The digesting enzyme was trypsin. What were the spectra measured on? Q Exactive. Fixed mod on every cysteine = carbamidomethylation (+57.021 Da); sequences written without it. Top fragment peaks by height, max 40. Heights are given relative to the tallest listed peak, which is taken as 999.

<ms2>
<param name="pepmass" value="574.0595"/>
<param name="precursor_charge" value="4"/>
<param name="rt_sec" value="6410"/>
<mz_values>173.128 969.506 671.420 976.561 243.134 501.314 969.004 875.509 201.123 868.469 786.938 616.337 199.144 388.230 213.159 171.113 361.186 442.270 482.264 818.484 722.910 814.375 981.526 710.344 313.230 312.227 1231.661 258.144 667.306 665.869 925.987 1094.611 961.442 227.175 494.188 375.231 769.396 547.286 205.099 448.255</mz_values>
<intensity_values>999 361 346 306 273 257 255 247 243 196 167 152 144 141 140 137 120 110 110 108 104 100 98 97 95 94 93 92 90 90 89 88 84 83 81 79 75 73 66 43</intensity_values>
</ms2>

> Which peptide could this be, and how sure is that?
SIGVSNYEIVHLEELKTYAK
Certainty: 0.99

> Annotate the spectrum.
m/z 482.264: y4
m/z 981.526: y8
m/z 1094.611: y9
m/z 1231.661: y10
m/z 616.337: y10 2+
m/z 665.869: y11 2+
m/z 786.938: y13 2+
m/z 868.469: y14 2+
m/z 969.004: y16 2+
m/z 201.123: b2
m/z 258.144: b3
m/z 173.128: a2
m/z 494.188: int. SNYE
m/z 969.506: y16 2+ iso1
Probable second peptide in the scan: AVTGFGIIGVGR [z=2] - b2 171.113, y4 388.230, y5 501.314, y7 671.420, y8 818.484, y9 875.509, y10 976.561